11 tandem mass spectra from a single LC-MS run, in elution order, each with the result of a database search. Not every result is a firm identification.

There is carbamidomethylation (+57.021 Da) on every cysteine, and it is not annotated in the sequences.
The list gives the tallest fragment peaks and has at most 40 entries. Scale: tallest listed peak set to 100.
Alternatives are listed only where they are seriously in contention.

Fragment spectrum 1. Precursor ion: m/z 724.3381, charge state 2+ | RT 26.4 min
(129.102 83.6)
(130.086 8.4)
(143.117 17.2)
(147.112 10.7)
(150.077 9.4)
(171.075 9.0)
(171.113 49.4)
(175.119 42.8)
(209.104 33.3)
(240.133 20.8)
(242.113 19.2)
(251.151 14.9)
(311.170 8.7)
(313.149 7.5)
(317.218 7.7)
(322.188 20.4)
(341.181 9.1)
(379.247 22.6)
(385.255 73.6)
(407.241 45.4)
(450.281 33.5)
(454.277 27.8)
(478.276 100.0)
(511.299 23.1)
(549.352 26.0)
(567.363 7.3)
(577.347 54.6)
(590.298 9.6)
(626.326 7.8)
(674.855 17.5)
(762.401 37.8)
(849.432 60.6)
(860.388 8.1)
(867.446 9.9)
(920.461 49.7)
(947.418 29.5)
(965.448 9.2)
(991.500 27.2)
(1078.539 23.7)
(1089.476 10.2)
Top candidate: VATSAASGGHGS[Phospho]PLR (confidence 99%)
Intensity explained: 47% | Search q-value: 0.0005
Interpreted peaks: [(175.119, "y1 +R"), (385.255, "y3 +PL"), (860.388, "y8"), (947.418, "y9 +S"), (1089.476, "y11 +AA"), (171.113, "b2 +VA"), (454.277, "y4-H3PO4"), (511.299, "y5-H3PO4"), (762.401, "y8-H3PO4"), (849.432, "y9-H3PO4"), (920.461, "y10-H3PO4"), (991.500, "y11-H3PO4"), (1078.539, "y12-H3PO4"), (590.298, "y13-H3PO4++"), (341.181, "b4-H2O"), (965.448, "b12-H3PO4"), (143.117, "a2")]

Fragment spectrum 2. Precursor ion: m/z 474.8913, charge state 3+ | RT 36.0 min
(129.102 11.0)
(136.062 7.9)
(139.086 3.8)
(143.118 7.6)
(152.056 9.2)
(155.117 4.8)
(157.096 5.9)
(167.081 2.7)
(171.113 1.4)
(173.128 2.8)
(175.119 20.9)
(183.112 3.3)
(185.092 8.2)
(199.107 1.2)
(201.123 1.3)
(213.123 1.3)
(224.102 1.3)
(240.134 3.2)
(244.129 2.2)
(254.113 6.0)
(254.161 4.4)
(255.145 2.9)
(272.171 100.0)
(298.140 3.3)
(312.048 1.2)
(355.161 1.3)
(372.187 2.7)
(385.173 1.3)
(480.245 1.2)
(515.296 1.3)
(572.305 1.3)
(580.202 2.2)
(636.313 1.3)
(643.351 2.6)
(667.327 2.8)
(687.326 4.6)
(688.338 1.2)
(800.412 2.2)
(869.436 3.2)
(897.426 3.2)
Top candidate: S[Phospho]PSIDSIQKDPR (confidence 45%); else SPS[Phospho]IDSIQKDPR (confidence 45%); else SPSIDS[Phospho]IQKDPR (confidence 5%)
Too few site-determining ions to place the modification firmly.
Interpreted peaks for the first candidate: [(175.119, "y1 +R"), (272.171, "y2 +P"), (515.296, "y4 +KD"), (643.351, "y5 +Q"), (580.202, "b5"), (254.161, "y2-H2O"), (255.145, "y2-NH3"), (167.081, "b2-H3PO4"), (254.113, "b3-H3PO4"), (157.096, "internal PS-CO"), (173.128, "internal SI-CO"), (183.112, "internal SI-H2O"), (185.092, "internal PS"), (201.123, "internal SI"), (244.129, "internal KD"), (372.187, "internal QKD")]

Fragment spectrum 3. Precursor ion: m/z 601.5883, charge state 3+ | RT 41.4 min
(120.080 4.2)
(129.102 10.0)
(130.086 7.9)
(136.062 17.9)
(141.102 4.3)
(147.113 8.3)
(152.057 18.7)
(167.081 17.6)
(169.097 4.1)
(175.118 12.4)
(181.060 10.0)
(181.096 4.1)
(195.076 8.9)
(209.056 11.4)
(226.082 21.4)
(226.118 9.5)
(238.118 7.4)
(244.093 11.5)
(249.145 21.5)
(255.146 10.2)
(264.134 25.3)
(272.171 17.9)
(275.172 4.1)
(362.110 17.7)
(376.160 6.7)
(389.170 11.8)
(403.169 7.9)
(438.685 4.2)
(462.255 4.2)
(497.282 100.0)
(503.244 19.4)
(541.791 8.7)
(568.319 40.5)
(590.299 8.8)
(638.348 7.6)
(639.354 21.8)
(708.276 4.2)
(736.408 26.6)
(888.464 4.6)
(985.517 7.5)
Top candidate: ENPPS[Phospho]PPTS[Phospho]PAAPQPR (confidence 70%); else ENPPS[Phospho]PPT[Phospho]SPAAPQPR (confidence 10%); else ENPPSPPT[Phospho]S[Phospho]PAAPQPR (confidence 5%)
Too few site-determining ions to place the modification firmly.
Interpreted peaks for the first candidate: [(175.118, "y1 +R"), (272.171, "y2 +P"), (497.282, "y4 +PQ"), (249.145, "y4++"), (568.319, "y5 +A"), (639.354, "y6 +A"), (736.408, "y7 +P"), (244.093, "b2 +EN"), (255.146, "y2-NH3"), (226.082, "b2-H2O"), (141.102, "internal PA-CO"), (169.097, "internal PA"), (226.118, "internal PQ"), (362.110, "internal PPS[Phospho]")]

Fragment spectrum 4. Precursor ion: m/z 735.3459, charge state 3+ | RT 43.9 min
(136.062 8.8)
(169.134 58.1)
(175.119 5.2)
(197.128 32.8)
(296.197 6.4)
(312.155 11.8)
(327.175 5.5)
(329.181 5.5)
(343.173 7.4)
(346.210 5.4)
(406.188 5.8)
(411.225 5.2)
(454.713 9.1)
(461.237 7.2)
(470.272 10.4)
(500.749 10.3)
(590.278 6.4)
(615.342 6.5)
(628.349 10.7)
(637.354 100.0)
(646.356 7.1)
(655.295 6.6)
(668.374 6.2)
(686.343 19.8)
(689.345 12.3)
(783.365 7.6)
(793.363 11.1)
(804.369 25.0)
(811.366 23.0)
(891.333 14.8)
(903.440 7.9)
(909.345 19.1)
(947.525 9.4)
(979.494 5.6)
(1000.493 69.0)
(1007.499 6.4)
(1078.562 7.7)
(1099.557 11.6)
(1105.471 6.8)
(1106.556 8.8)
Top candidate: GREPS[Phospho]SSQPVVPVDVEDQAK (confidence 50%); else GREPSS[Phospho]SQPVVPVDVEDQAK (confidence 45%); else GREPSSS[Phospho]QPVVPVDVEDQAK (confidence 5%)
Too few site-determining ions to place the modification firmly.
Interpreted peaks for the first candidate: [(346.210, "y3 +QAK"), (461.237, "y4 +D"), (590.278, "y5 +E"), (689.345, "y6 +V"), (804.369, "y7 +D"), (903.440, "y8 +V"), (1000.493, "y9 +P"), (500.749, "y9++"), (1099.557, "y10 +V"), (343.173, "b3 +GRE"), (909.345, "b8"), (1105.471, "b10 +PV"), (329.181, "y3-NH3"), (811.366, "b8-H3PO4"), (891.333, "b8-H2O"), (406.188, "b8-H3PO4++"), (454.713, "b9-H3PO4++"), (1007.499, "b10-H3PO4"), (1106.556, "b11-H3PO4"), (169.134, "internal PV-CO"), (197.128, "internal PV"), (296.197, "internal PVV"), (312.155, "internal PVD"), (411.225, "internal VPVD"), (655.295, "internal PVDVED")]

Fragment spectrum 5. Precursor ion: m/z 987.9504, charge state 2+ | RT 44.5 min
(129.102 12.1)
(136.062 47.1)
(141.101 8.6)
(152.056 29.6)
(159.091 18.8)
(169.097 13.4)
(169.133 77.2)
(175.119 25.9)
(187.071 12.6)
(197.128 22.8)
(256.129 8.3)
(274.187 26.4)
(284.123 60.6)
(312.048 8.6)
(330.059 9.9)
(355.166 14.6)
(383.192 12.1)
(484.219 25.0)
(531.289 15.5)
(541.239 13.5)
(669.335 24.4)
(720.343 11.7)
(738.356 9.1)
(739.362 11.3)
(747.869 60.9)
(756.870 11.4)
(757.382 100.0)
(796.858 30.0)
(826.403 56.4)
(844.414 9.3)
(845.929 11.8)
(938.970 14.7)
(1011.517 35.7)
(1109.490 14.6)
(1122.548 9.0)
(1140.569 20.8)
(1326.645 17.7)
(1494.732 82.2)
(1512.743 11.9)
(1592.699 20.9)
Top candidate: GEPVPAWEGKS[Phospho]PEQEVR (confidence 99%)
Intensity explained: 81% | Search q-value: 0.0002
Interpreted peaks: [(175.119, "y1 +R"), (274.187, "y2 +V"), (531.289, "y4 +QE"), (757.382, "y6 +PE"), (1109.490, "y9 +GKS[Phospho]"), (1592.699, "y13"), (796.858, "y13++"), (187.071, "b2 +GE"), (284.123, "b3 +P"), (383.192, "b4 +V"), (826.403, "y7-H3PO4"), (1011.517, "y9-H3PO4"), (1140.569, "y10-H3PO4"), (1326.645, "y11-H3PO4"), (1494.732, "y13-H3PO4"), (747.869, "y13-H3PO4++"), (845.929, "y15-H3PO4++"), (256.129, "a3"), (938.970, "p-H3PO4++"), (141.101, "internal PA-CO"), (169.097, "internal PA"), (169.133, "internal PV-CO"), (197.128, "internal PV"), (484.219, "internal PAWE"), (541.239, "internal PAWEG"), (669.335, "internal PAWEGK"), (159.091, "imm. W")]

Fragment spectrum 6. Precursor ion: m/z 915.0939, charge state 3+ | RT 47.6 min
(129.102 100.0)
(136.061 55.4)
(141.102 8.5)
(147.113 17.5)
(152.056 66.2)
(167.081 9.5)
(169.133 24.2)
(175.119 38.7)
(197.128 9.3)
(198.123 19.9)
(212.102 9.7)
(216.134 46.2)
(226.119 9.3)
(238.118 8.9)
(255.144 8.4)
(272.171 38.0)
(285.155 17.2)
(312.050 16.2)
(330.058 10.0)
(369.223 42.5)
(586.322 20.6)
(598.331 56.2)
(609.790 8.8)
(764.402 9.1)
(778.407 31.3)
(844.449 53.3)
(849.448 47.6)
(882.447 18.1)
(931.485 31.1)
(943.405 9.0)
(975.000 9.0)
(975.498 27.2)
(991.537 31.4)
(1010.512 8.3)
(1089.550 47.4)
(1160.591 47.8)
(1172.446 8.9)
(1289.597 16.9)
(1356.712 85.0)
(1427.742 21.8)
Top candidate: SKS[Phospho]FDYGNLSHAPVAGTSPSTLSPSR (confidence 35%); else SKSFDYGNLS[Phospho]HAPVAGTSPSTLSPSR (confidence 30%); else S[Phospho]KSFDYGNLSHAPVAGTSPSTLSPSR (confidence 20%)
Too few site-determining ions to place the modification firmly.
Interpreted peaks for the first candidate: [(175.119, "y1 +R"), (844.449, "y8"), (931.485, "y9 +S"), (1089.550, "y11 +GT"), (1160.591, "y12 +A"), (1356.712, "y14 +PV"), (1427.742, "y15 +A"), (216.134, "b2 +SK"), (198.123, "b2-H2O"), (285.155, "b3-H3PO4"), (1289.597, "b12-H3PO4")]

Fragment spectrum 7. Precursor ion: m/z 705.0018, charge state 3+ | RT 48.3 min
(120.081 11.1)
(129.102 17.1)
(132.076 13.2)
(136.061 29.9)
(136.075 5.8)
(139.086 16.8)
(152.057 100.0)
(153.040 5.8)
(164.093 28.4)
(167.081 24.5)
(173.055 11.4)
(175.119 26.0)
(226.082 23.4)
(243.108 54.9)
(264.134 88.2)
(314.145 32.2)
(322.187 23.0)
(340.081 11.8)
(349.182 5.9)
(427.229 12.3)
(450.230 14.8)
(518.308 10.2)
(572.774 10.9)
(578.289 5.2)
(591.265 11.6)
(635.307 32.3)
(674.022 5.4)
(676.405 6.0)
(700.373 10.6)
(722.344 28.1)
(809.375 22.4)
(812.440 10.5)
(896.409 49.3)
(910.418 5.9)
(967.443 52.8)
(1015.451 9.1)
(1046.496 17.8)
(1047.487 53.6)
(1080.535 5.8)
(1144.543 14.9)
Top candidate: NQAIQIS[Phospho]PTIASSSGQTSSR (confidence 95%)
Intensity explained: 41% | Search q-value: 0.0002
Interpreted peaks: [(175.119, "y1 +R"), (349.182, "y3 +SS"), (450.230, "y4 +T"), (578.289, "y5 +Q"), (635.307, "y6 +G"), (722.344, "y7 +S"), (809.375, "y8 +S"), (896.409, "y9 +S"), (967.443, "y10 +A"), (1080.535, "y11 +I"), (243.108, "b2 +NQ"), (314.145, "b3 +A"), (427.229, "b4 +I"), (226.082, "b2-NH3"), (1015.451, "b9-H2O")]

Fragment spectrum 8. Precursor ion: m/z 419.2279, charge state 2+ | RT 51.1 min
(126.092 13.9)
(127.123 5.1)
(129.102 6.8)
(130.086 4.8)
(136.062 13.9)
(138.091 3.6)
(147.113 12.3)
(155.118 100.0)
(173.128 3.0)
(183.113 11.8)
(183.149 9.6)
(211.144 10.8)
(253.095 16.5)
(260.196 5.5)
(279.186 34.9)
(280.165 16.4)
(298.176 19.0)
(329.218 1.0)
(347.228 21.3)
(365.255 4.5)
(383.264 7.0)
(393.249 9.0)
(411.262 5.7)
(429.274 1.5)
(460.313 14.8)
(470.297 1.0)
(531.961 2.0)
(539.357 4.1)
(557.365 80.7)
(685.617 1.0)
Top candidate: S[Phospho]IPLSIK (confidence 99%)
Intensity explained: 65% | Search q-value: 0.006
Interpreted peaks: [(147.113, "y1 +K"), (260.196, "y2 +I"), (347.228, "y3 +S"), (460.313, "y4 +L"), (557.365, "y5 +P"), (279.186, "y5++"), (129.102, "y1-H2O"), (130.086, "y1-NH3"), (329.218, "y3-H2O"), (539.357, "y5-H2O"), (183.113, "b2-H3PO4"), (280.165, "b3-H3PO4"), (393.249, "b4-H3PO4"), (253.095, "a2"), (183.149, "internal IP-CO"), (211.144, "internal IP"), (298.176, "internal PLS"), (411.262, "internal IPLS")]

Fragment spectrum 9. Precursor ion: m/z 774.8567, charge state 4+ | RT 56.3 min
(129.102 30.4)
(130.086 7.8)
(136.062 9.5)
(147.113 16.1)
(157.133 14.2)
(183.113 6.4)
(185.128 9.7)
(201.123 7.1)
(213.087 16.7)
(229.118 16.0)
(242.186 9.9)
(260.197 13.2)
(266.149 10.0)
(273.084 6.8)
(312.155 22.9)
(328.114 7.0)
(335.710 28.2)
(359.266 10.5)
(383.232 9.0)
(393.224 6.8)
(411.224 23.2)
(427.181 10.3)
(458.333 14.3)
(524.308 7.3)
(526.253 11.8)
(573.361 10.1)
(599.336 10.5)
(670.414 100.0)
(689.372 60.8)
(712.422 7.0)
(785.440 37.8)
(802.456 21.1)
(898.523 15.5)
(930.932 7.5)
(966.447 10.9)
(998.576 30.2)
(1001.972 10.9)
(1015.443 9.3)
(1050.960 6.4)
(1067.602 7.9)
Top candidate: IKEEVLS[Phospho]ES[Phospho]ETEAHQDAAALDPDVVIK (confidence 50%); else IKEEVLS[Phospho]ESET[Phospho]EAHQDAAALDPDVVIK (confidence 20%); else IKEEVLSES[Phospho]ET[Phospho]EAHQDAAALDPDVVIK (confidence 15%)
Too few site-determining ions to place the modification firmly.
Interpreted peaks for the first candidate: [(147.113, "y1 +K"), (260.197, "y2 +I"), (359.266, "y3 +V"), (458.333, "y4 +V"), (573.361, "y5 +D"), (670.414, "y6 +P"), (335.710, "y6++"), (785.440, "y7 +D"), (393.224, "y7++"), (898.523, "y8 +L"), (242.186, "b2 +IK"), (599.336, "b5 +EEV"), (712.422, "b6 +L"), (129.102, "y1-H2O"), (130.086, "y1-NH3"), (1015.443, "b18-H3PO4++"), (1050.960, "b19-H3PO4++"), (157.133, "internal AL-CO"), (185.128, "internal AL"), (201.123, "internal EV-CO"), (213.087, "internal DP"), (229.118, "internal EV"), (312.155, "internal PDV"), (328.114, "internal DPD"), (411.224, "internal PDVV"), (427.181, "internal DPDV"), (524.308, "internal PDVVI")]

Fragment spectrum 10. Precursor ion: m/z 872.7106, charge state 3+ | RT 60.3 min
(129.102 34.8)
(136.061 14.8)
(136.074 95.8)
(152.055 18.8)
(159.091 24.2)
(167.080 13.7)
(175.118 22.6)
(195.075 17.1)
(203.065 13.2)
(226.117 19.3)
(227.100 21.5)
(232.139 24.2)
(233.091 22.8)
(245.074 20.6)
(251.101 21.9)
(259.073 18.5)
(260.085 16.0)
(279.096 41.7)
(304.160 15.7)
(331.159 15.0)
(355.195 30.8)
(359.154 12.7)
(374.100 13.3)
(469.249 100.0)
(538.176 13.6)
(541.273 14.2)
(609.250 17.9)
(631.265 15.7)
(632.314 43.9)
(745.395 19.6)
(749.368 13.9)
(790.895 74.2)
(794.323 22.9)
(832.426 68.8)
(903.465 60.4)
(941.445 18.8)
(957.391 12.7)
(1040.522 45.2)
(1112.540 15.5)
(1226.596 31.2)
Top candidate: YDSDGVWDPEKWHASLYPAS[Phospho]GR (confidence 99%)
Intensity explained: 73% | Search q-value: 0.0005
Interpreted peaks: [(175.118, "y1 +R"), (232.139, "y2 +G"), (279.096, "b2 +YD"), (538.176, "b5 +SDG"), (469.249, "y5-H3PO4"), (632.314, "y6-H3PO4"), (745.395, "y7-H3PO4"), (832.426, "y8-H3PO4"), (903.465, "y9-H3PO4"), (1040.522, "y10-H3PO4"), (1226.596, "y11-H3PO4"), (790.895, "y14-H3PO4++"), (941.445, "y16-H3PO4++"), (251.101, "a2"), (203.065, "internal DS"), (227.100, "internal PE"), (260.085, "internal SDG"), (355.195, "internal PEK"), (359.154, "internal SDGV"), (541.273, "internal PEKW"), (749.368, "internal PEKWHA"), (136.074, "imm. Y"), (159.091, "imm. W")]

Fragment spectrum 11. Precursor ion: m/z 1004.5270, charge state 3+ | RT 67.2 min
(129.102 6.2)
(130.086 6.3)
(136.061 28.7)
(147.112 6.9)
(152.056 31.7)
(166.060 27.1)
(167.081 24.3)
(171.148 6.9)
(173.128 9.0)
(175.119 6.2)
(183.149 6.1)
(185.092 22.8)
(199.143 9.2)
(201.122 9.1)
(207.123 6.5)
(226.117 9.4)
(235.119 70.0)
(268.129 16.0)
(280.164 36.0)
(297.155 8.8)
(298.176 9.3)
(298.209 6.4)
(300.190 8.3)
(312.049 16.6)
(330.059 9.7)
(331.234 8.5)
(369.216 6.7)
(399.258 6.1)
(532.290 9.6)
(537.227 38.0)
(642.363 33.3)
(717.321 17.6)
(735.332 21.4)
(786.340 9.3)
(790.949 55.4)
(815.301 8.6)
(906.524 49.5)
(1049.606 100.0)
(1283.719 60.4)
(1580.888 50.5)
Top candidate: [Gln->pyro-Glu]-QEINS[Phospho]PTSTVVVIPSIPHPSLNHGLLAK (confidence 85%); else anything else (confidence 15%)
Intensity explained: 70% | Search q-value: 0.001
Interpreted peaks: [(147.112, "y1 +K"), (331.234, "y3 +LA"), (1049.606, "y10"), (1283.719, "y12 +PH"), (642.363, "y12++"), (1580.888, "y15 +PSI"), (790.949, "y15++"), (129.102, "y1-H2O"), (130.086, "y1-NH3"), (201.122, "y2-NH3"), (537.227, "b5-H3PO4"), (735.332, "b7-H3PO4"), (815.301, "b7-H2O"), (167.081, "internal PS-H2O"), (171.148, "internal VV-CO"), (185.092, "internal PS"), (199.143, "internal VV"), (207.123, "internal PH-CO"), (235.119, "internal PH"), (280.164, "internal IPS-H2O"), (298.176, "internal IPS"), (300.190, "internal TVV"), (399.258, "internal TVVV"), (532.290, "internal PSIPH")]

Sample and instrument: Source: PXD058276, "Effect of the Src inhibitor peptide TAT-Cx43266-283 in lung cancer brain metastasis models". The biological source of the sample is Mus musculus. Recorded for this sample: extract: phosphopeptides (titanium dioxide enrichment). The digesting enzyme was trypsin. What were the spectra measured on? Q Exactive.